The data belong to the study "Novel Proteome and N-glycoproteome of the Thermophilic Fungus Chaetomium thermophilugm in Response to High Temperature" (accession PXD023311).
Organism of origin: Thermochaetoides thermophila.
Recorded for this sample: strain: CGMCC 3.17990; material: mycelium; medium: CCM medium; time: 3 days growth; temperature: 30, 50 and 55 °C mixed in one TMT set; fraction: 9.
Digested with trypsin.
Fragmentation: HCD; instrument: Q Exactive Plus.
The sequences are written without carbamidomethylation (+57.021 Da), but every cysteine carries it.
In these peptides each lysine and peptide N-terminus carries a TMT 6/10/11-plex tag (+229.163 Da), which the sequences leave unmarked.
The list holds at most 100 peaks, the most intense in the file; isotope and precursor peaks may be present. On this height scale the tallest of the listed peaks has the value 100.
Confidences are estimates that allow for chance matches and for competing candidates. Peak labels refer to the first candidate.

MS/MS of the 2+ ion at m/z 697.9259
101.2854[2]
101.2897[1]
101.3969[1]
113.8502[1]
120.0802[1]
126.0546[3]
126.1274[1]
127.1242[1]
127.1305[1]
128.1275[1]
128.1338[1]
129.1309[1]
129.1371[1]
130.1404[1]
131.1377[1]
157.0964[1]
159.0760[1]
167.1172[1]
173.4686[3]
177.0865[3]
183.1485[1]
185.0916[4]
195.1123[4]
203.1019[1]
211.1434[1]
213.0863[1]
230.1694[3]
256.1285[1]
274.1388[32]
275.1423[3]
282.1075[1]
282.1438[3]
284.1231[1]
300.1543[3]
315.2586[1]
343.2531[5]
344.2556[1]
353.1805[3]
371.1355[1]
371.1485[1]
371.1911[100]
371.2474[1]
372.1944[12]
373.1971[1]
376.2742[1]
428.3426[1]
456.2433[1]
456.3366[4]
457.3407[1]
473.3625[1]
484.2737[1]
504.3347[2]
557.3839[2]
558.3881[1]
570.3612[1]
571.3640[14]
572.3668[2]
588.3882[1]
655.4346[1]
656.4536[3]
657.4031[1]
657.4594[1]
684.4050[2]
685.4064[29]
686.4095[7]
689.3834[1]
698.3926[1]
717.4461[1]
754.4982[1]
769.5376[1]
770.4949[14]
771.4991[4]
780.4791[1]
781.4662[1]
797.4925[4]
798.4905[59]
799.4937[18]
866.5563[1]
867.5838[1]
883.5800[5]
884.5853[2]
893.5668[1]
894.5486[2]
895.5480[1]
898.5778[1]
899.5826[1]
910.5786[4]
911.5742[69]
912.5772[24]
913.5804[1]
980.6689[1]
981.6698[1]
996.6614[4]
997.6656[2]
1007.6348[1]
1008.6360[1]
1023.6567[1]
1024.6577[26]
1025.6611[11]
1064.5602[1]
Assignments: y2 at 177.0865, y3 at 274.1388, y4 at 371.1911, y5 at 484.2737, b1 at 343.2531, b2 at 456.3366, b3 at 571.3640, b4 at 685.4064, b5 at 798.4905, b6 at 911.5742, b7 at 1024.6577, y2-H2O at 159.0760, y3-H2O at 256.1285, y4-H2O at 353.1805, b5-H2O at 780.4791, b5-NH3 at 781.4662, b6-H2O at 893.5668, b6-NH3 at 894.5486, b7-NH3 at 1007.6348, a1 at 315.2586, a2 at 428.3426, a5 at 770.4949, a6 at 883.5800, a7 at 996.6614, int. PS-CO at 157.0964, int. PP-CO at 167.1172, int. IP-CO at 183.1485, int. PS at 185.0916, int. PP at 195.1123, int. IP at 211.1434, int. PPS at 282.1438, int. IDNI at 456.2433, cleaved tag at 230.1694, tag reporter at 126.1274, tag reporter at 127.1242, tag reporter at 127.1305, tag reporter at 128.1275, tag reporter at 128.1338, tag reporter at 129.1309, tag reporter at 129.1371, tag reporter at 130.1404, tag reporter at 131.1377, y3 M+1 at 275.1423, b1 M+1 at 344.2556, y4 M+1 at 372.1944, y4 M+2 at 373.1971, b2 M+1 at 457.3407, b3 M+1 at 572.3668, b4 M+1 at 686.4095, a5 M+1 at 771.4991, b5 M+1 at 799.4937, a6 M+1 at 884.5853, b6-NH3 M+1 at 895.5480, b6 M+1 at 912.5772, b6 M+2 at 913.5804, a7 M+1 at 997.6656, b7-NH3 M+1 at 1008.6360, b7 M+1 at 1025.6611
Best candidate: LIDNIIIPPSA
Posterior probability: 0.99
Mods: only the fixed ones
Formula: C62[13C]4H112N13[15N]O18
Theoretical neutral mass: 1393.8384 Da
Mass error: -0.8 ppm
Matched intensity: 91%
Cleavages seen: 9 of 10
Protein's organism: Chaetomium thermophilum
Neutral mass: 1393.837 Da
Order taken from the database: S10-A11